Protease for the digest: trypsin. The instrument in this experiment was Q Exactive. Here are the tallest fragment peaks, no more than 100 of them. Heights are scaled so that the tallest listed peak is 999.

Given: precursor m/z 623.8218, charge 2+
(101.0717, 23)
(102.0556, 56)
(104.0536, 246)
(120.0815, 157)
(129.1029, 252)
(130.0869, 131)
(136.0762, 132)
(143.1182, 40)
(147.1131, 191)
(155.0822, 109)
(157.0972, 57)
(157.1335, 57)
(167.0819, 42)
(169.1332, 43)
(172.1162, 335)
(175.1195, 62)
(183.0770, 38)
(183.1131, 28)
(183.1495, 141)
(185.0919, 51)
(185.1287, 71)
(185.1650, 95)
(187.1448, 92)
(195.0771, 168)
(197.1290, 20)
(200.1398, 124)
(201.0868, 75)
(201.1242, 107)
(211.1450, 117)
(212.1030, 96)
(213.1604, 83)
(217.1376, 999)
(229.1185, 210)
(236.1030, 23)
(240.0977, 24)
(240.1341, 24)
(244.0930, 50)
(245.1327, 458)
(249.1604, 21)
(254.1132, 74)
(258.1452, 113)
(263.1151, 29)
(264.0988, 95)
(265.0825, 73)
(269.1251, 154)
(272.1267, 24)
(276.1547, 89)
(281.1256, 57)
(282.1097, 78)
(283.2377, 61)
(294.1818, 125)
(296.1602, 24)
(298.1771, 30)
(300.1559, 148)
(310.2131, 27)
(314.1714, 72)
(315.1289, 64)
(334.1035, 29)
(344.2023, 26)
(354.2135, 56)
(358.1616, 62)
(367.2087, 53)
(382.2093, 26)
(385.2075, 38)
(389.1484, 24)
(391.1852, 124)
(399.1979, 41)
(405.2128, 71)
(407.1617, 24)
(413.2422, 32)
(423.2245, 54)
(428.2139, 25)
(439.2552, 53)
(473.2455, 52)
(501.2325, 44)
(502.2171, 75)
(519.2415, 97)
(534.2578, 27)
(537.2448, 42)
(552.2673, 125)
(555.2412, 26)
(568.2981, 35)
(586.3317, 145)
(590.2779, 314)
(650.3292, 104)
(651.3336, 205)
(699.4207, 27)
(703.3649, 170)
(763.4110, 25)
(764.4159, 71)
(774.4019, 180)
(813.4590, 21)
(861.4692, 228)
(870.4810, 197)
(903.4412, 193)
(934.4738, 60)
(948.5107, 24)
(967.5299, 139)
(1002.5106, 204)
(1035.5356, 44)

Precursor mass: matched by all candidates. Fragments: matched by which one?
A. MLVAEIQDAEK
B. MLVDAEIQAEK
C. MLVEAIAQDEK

(C)

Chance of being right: 99%
Fragment ions:
101.0717: imm(Q)
102.0556: imm(E)
104.0536: imm(M)
129.1029: y1-H2O
130.0869: y1-NH3
147.1131: y1
217.1376: a2
245.1327: b2
258.1452: y2-H2O
276.1547: y2
296.1602: internal-EAI-H2O
300.1559: internal-VEA
314.1714: internal-EAI
315.1289: internal-AQD
344.2023: b3
385.2075: internal-EAIA
391.1852: y3
413.2422: internal-LVEA
428.2139: internal-IAQD
473.2455: b4
501.2325: y4-H2O
502.2171: y4-NH3
519.2415: y4
590.2779: y5
703.3649: y6
774.4019: y7
903.4412: y8
1002.5106: y9
Probable co-eluting peptide: LTPGNILNM[+15.9949]TR/2 at m/z 623.34, with y1 175.1195, y4 537.2448, y5 650.3292, y6 763.4110, y8 934.4738